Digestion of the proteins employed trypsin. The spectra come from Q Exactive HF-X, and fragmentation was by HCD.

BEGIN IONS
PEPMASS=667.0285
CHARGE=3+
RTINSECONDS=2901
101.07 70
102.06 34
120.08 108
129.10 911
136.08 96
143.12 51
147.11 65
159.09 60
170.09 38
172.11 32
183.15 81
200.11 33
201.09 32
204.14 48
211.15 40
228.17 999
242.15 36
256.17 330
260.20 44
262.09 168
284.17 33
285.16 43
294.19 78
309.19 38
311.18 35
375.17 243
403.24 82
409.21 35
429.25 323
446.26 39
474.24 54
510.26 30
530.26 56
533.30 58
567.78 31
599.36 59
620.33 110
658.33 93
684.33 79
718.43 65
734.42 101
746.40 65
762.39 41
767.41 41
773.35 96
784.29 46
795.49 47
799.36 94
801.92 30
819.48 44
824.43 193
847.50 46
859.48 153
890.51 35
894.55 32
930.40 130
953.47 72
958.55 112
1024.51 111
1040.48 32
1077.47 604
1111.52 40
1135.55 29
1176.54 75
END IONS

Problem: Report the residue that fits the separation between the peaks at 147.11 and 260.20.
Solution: The peaks are 113.09 apart, matching leucine or isoleucine (L/I) with residue mass 113.08.

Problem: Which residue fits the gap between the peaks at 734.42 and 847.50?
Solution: The distance between the peaks is 113.08, which fits the residue mass of leucine or isoleucine (L/I), 113.08.

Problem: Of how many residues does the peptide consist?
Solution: It has 18 residues.

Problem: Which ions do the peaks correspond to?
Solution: y1+ +K (147.11); y2+ +L (260.20); y5+ +SGE (533.30); y6+ +S (620.33); y7+ +F (767.41); y8+ +G (824.43); y9+ +E (953.47); y10+ +A (1024.51); b6+ (734.42); b7+ +I (847.50); y1-H2O+ (129.10); y11-NH3+ (1135.55); y11-H2O++ (567.78); imm Q (101.07); imm E (102.06); imm F (120.08); imm Y (136.08)

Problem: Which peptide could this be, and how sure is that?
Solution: LKEISYIQAEGFSSGELK
Probability: 99%
Probable second peptide in the scan: KGFAEASAYDAIDGAPEER [z=3] - y4+ (530.26); y6+ (658.33); b8+ (762.39); y7+ (773.35); b10+ (1040.48); b11+ (1111.52)